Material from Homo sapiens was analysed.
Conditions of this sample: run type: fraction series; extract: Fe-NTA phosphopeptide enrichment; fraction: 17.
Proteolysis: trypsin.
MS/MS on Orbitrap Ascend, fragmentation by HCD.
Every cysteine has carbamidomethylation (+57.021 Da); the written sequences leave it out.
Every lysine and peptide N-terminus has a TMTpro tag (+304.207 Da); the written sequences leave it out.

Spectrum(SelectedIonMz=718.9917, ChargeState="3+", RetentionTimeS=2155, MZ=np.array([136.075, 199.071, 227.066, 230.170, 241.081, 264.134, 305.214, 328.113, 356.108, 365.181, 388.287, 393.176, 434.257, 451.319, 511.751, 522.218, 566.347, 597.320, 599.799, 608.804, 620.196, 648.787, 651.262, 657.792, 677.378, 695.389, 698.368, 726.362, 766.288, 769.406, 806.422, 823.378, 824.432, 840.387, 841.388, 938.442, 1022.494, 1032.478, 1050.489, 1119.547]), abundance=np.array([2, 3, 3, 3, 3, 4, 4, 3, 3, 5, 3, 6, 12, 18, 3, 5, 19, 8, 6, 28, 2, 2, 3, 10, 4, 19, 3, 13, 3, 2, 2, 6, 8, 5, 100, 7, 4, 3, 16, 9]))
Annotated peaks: 841.388 b4, 608.804 y8-H3PO4(2+), 695.389 y3, 566.347 y2, 451.319 y1, 726.362 b3, 434.257 b1, 657.792 y8(2+), 1119.547 y7-H3PO4, 824.432 y4, 597.320 b2, 938.442 b5, 823.378 b4-H2O, 305.214 tag ion, 1022.494 y6-H3PO4, 677.378 y3-H2O, 511.751 y6-H3PO4(2+), 698.368 a3, 806.422 y4-H2O, 648.787 y8-H2O(2+), 620.196 int PPS(ph)EE, 136.075 imm. Y
Candidate peptides:
1. EYEDPPS(ph)EEEDK: almost certain
Formula: C77[13C]14H138N15[15N]4O38P | Precursor mass error: -0.3 ppm | Protein's organism: Homo sapiens | Observed mass: 2153.953 Da | Order taken from the database: P6-E8